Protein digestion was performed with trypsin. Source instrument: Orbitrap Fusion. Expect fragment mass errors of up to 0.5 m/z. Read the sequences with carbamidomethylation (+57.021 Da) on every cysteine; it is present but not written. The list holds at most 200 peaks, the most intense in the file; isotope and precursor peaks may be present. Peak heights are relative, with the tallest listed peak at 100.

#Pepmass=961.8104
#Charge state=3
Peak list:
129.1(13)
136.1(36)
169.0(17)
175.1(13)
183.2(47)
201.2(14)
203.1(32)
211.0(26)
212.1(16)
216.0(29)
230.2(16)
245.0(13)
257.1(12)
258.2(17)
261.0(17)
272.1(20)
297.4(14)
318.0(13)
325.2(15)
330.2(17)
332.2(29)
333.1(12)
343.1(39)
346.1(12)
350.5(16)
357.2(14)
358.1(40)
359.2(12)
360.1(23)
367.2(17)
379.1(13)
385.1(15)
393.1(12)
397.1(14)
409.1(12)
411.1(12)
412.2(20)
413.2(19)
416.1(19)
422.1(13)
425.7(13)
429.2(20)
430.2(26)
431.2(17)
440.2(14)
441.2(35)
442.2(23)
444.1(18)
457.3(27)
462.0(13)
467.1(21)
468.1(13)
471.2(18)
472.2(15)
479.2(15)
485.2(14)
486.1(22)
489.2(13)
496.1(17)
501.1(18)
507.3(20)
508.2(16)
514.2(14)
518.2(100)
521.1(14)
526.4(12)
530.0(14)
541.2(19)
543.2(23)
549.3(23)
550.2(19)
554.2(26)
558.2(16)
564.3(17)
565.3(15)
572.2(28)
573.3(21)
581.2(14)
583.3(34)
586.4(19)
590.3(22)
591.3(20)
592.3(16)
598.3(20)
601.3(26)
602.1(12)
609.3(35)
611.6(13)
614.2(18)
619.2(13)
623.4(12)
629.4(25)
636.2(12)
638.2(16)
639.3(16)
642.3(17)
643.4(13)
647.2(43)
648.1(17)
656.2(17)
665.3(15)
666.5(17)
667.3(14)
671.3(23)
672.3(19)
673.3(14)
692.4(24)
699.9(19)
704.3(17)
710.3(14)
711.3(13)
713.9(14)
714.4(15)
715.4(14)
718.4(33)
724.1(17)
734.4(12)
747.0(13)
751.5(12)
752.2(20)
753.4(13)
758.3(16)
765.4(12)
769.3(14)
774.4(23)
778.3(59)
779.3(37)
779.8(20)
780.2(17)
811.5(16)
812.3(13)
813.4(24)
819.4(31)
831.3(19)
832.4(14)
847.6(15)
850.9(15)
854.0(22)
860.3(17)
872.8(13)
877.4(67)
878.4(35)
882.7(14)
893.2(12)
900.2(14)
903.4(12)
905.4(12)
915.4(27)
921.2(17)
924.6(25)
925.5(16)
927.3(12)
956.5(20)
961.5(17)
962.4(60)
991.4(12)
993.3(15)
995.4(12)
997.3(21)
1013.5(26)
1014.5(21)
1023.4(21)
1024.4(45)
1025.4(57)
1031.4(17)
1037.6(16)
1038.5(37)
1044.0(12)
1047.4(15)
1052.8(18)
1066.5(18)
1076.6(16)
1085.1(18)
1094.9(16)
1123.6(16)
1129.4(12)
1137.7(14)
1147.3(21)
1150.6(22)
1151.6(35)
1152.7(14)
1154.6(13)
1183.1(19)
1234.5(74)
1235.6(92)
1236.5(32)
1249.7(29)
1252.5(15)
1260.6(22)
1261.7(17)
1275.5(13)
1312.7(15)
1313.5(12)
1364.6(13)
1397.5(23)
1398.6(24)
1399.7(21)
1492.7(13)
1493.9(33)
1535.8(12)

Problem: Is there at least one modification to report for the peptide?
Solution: None to report.

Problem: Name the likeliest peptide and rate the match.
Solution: MVEETQLTVNDLIYPLFVMEGEGQK
Certainty: secure, 99%

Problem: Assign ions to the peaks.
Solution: 332.2 is y3 +GQK, 518.2 is y5 +GE, 647.2 is y6 +E, 778.3 is y7 +M, 877.4 is y8 +V, 1024.4 is y9 +F, 1234.5 is y11 +PL, 360.1 is b3 +MVE, 489.2 is b4 +E, 590.3 is b5 +T, 718.4 is b6 +Q, 831.3 is b7 +L, 1031.4 is b9 +TV, 1260.6 is b11 +ND, 257.1 is y2-H2O, 471.2 is b4-H2O, 572.2 is b5-H2O, 915.4 is b8-NH3, 1013.5 is b9-H2O, 203.1 is a2, 136.1 is immonium Y, 648.1 is y6 M+1, 779.3 is y7 M+1, 878.4 is y8 M+1, 1261.7 is b11 M+1

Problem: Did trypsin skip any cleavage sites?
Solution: None were missed.

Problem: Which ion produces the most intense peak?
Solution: It is y5 at m/z 518.2: the last 5 residues (GEGQK), charge 1+.

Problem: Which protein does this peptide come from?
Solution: Delta-aminolevulinic acid dehydratase (Tery_4608, Q10VZ2), residues 27 to 51.